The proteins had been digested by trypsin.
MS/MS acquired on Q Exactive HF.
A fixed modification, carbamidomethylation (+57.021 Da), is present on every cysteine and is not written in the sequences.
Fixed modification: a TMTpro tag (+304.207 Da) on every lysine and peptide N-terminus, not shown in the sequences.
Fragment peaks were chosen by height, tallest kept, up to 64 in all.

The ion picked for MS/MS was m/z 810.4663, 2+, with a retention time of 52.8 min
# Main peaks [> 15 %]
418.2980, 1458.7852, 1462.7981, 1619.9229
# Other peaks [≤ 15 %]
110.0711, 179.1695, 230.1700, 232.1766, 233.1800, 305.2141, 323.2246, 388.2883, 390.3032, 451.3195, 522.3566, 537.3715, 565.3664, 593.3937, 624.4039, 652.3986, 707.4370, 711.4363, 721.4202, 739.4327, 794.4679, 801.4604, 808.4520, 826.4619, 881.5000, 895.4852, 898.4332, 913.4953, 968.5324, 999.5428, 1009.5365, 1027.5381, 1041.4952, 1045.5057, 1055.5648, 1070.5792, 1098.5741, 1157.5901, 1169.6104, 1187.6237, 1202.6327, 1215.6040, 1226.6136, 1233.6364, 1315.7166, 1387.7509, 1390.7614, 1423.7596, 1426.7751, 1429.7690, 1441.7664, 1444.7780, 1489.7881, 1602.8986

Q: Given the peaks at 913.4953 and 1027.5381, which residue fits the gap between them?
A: The residue mass of asparagine (N) is 114.0429, which matches the gap of 114.0428.

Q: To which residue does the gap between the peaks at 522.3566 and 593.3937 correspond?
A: Between the peaks lies a gap of 71.0371, matching alanine (A), for which the residue mass is 71.0371.

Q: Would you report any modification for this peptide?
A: No, nothing to report.

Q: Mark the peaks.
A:
| m/z | ion |
|---|---|
| 451.3195 | y1 |
| 522.3566 | y2 |
| 593.3937 | y3 |
| 707.4370 | y4 |
| 794.4679 | y5 |
| 881.5000 | y6 |
| 968.5324 | y7 |
| 1055.5648 | y8 |
| 1202.6327 | y9 |
| 418.2980 | b1 |
| 565.3664 | b2 |
| 652.3986 | b3 |
| 739.4327 | b4 |
| 826.4619 | b5 |
| 913.4953 | b6 |
| 1027.5381 | b7 |
| 1098.5741 | b8 |
| 1169.6104 | b9 |
| 721.4202 | b4-H2O |
| 808.4520 | b5-H2O |
| 895.4852 | b6-H2O |
| 390.3032 | a1 |
| 537.3715 | a2 |
| 624.4039 | a3 |
| 711.4363 | a4 |
| 999.5428 | a7 |
| 1070.5792 | a8 |
| 801.4604 | precursor-H2O²⁺ |
| 1619.9229 | precursor |
| 305.2141 | whole tag |

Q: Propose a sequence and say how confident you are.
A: LFSSSSNAAK
Certainty: 99%

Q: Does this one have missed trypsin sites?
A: No.

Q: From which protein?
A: C-Jun-amino-terminal kinase-interacting protein 4 (Spag9, A0A0G2K6E8), residues 563 to 572.